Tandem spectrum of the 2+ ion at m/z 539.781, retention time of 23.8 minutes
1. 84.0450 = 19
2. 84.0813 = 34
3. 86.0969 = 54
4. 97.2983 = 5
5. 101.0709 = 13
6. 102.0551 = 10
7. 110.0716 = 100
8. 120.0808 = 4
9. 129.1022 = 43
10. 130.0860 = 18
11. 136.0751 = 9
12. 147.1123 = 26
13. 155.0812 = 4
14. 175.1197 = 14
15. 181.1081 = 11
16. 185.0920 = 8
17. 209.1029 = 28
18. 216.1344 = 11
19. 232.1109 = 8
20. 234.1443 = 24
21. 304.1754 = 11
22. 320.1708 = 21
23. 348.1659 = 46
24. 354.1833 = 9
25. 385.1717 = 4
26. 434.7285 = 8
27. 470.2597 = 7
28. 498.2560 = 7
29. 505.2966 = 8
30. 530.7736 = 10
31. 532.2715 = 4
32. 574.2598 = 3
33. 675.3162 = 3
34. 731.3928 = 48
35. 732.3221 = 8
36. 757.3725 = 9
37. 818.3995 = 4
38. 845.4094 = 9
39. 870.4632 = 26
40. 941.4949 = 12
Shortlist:
1) (pyro)-QVHPETGISK, probability 99%
PTMs: cyclisation to pyroglutamate on the N-terminus
Calculated mass: 1077.5455 Da
Observed mass: 1077.547 Da
Marked peaks: a1 = 84.0450, imm K-NH3 = 84.0813, imm L/I = 86.0969, imm Q = 101.0709, imm E = 102.0551, imm H = 110.0716, y1-H2O = 129.1022, y1-NH3 = 130.0860, y1 = 147.1123, y2-H2O = 216.1344, y2 = 234.1443, a3 = 320.1708, b3 = 348.1659, internal PETG = 385.1717, y8++ = 434.7285, internal PETGI = 498.2560, y5 = 505.2966, p-H2O++ = 530.7736, b5 = 574.2598, y7 = 731.3928, b7 = 732.3221, b8 = 845.4094

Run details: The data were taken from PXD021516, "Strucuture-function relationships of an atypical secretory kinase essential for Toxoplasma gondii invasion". Derived from Toxoplasma gondii GT1. Proteolysis was carried out with trypsin. Acquired on Q Exactive Plus.